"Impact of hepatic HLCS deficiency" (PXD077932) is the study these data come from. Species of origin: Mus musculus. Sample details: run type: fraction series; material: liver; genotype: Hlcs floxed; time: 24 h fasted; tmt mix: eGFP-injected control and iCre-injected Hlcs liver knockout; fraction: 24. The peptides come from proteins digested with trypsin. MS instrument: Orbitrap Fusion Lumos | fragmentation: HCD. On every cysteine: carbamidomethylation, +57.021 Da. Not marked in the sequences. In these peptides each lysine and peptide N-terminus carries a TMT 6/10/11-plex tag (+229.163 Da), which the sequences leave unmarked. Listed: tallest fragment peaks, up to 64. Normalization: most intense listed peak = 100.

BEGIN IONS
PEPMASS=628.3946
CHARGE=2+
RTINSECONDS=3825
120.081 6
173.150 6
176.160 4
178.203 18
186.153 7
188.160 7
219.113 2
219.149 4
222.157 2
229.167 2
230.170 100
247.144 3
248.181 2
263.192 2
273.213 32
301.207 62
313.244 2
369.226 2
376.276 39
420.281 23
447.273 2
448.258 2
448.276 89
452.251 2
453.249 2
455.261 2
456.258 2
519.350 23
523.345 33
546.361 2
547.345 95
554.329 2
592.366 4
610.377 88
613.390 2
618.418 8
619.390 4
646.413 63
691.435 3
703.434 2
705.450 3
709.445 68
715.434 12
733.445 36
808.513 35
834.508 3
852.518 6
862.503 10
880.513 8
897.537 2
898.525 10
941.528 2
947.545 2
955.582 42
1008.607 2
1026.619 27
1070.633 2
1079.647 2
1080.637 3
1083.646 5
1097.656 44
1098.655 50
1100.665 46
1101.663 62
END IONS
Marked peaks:
376.276	y1
523.345	y2
610.377	y3
709.445	y4
808.513	y5
955.582	y6
301.207	b1
448.276	b2
547.345	b3
646.413	b4
733.445	b5
880.513	b6
592.366	y3-18
691.435	y4-18
715.434	b5-18
862.503	b6-18
273.213	a1
420.281	a2
519.350	a3
618.418	a4
705.450	a5
852.518	a6
619.390	p-18(2+)
219.149	internal FV-28
247.144	internal FV
120.081	Imm-F
230.170	intact tag
Sequence: AFVVSFK (near certain, 99%)
Monoisotopic mass: 1254.7742 Da | Mass error: +0.4 ppm | Matched intensity: 73% | Bonds covered: 6 of 6 | Protein match: Phosphopantothenate--cysteine ligase (Ppcs, Q8VDG5) | Species: Mus musculus | Measured neutral mass: 1254.775 Da